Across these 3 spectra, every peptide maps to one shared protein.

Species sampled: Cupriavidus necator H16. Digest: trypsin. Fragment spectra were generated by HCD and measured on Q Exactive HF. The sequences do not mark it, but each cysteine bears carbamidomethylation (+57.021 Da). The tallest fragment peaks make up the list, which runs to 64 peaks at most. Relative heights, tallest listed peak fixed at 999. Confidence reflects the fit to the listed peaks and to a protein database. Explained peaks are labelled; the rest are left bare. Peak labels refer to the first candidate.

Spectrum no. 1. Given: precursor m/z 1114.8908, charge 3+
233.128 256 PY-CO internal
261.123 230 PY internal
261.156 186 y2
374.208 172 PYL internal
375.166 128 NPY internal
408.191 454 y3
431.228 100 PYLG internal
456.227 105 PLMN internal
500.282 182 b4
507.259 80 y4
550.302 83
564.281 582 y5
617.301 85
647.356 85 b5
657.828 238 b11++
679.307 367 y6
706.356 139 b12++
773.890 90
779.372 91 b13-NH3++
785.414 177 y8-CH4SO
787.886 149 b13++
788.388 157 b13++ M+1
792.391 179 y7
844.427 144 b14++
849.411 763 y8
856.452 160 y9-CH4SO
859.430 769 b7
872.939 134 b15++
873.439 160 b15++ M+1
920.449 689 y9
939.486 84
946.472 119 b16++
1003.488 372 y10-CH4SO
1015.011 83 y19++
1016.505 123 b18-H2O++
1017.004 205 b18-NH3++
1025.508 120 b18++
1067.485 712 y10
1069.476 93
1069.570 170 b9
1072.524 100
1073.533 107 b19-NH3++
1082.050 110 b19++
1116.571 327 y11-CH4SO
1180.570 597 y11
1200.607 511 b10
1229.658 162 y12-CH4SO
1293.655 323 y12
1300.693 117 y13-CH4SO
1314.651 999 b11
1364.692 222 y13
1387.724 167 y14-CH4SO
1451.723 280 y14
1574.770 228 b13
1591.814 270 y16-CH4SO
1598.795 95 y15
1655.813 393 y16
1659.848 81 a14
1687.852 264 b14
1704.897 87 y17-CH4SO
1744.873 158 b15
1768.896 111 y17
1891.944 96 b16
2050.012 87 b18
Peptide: IETRFPDPLMNPYLGFSALLM[+15.9949]AGLDGVM[+15.9949]NK
ID confidence: 99%

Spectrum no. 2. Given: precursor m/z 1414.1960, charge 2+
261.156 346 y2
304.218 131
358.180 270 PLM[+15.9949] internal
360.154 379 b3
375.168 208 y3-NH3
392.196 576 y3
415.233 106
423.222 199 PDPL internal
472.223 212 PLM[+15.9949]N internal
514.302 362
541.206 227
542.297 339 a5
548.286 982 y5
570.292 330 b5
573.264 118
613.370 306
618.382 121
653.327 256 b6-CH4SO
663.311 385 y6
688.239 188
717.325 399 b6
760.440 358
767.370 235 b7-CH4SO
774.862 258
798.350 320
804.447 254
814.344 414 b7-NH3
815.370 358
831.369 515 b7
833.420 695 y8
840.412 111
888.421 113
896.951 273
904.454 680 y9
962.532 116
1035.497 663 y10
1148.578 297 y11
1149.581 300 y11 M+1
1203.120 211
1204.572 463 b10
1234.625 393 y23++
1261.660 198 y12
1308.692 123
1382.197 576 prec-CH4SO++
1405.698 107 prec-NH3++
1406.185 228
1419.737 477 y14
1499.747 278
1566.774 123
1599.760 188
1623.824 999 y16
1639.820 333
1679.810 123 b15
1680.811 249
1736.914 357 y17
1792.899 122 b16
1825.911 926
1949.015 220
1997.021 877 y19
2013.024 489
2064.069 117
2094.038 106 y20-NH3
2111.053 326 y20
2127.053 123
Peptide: FPDPLM[+15.9949]NPYLGFSALLMAGLDGVMNK
ID confidence: 98%

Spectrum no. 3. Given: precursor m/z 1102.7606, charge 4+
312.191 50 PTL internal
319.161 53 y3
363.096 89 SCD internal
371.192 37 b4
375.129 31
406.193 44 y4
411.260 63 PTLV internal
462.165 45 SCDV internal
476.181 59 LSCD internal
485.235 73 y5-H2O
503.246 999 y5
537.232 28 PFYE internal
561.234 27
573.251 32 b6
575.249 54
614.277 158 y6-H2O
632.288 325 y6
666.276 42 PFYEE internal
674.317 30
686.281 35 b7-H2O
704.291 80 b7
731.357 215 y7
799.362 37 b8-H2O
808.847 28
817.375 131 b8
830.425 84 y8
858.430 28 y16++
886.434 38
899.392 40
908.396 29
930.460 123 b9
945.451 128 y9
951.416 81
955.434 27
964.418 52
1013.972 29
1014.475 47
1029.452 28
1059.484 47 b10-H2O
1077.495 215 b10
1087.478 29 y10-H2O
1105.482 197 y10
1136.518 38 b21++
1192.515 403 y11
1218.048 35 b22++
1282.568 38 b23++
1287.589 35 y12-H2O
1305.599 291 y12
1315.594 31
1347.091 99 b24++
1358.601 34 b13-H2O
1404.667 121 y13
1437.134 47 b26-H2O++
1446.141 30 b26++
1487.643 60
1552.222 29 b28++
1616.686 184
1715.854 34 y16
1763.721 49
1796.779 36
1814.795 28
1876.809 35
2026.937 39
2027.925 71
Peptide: GIEASDMLLM[+15.9949]PDSNTAHIDPFYEEPTLVLSCDVVEPSDGK
ID confidence: 99%

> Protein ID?
Glutamine synthetase (glnA1, Q0K990).

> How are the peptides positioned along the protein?
GIEASDMLLMPDSNTAHIDPFYEEPTLVLSCDVVEPSDGK (62-101), IETRFPDPLMNPYLGFSALLMAGLDGVMNK (359-388), FPDPLMNPYLGFSALLMAGLDGVMNK (363-388).

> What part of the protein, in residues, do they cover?
They cover 70 of 471 residues (15%).